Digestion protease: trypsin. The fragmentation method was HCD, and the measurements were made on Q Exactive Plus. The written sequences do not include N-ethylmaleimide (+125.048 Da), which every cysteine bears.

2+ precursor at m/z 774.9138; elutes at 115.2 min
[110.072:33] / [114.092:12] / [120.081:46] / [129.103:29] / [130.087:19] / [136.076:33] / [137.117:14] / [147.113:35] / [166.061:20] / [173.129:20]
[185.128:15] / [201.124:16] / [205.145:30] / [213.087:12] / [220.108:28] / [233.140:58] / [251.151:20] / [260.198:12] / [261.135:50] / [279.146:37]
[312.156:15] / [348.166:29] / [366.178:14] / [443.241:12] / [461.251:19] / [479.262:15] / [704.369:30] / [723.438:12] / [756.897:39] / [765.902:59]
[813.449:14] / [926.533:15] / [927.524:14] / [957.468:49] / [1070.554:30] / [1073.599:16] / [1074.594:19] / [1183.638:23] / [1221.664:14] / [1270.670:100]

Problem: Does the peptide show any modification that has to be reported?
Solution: Modified: yes (acetylation on the N-terminus).

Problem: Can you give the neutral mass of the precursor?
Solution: The m/z less the proton mass (1.00728), all multiplied by 2, is 1547.813 Da.

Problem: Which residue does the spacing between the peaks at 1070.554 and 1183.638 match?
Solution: Delta = 113.084; match: leucine or isoleucine (L/I) (residue mass 113.084).

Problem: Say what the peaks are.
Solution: 147.113 [y_1 +K] | 260.198 [y_2 +I] | 957.468 [y_8] | 1070.554 [y_9 +L] | 1183.638 [y_10 +L] | 1270.670 [y_11 +S] | 704.369 [y_12(2+) +H] | 279.146 [b_2 +[Acetyl]-VH] | 366.178 [b_3 +S] | 479.262 [b_4 +L] | 129.103 [y_1-H2O] | 130.087 [y_1-NH3] | 261.135 [b_2-H2O] | 348.166 [b_3-H2O] | 461.251 [b_4-H2O] | 114.092 [a_1] | 251.151 [a_2] | 765.902 [precursor-H2O(2+)] | 173.129 [internal-SL-CO] | 185.128 [internal-AI] | 201.124 [internal-SL] | 110.072 [immonium H] | 136.076 [immonium Y]

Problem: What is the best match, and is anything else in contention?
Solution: [Acetyl]-VHSLLGDYYQAIK
Probability: 0.85
Runners-up: other (confidence 0.15)

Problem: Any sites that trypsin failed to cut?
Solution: Zero.

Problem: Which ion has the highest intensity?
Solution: That peak, m/z 1270.670, is y_11: the last 11 residues (SLLGDYYQAIK), charge 1+.

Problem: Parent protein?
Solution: Eukaryotic translation initiation factor 3 subunit L (eIF3l, Q9VTU4), residues 251 to 263.

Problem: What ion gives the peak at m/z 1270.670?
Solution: Peak at m/z 1270.670, assigned y_11: the last 11 residues (SLLGDYYQAIK), charge 1+.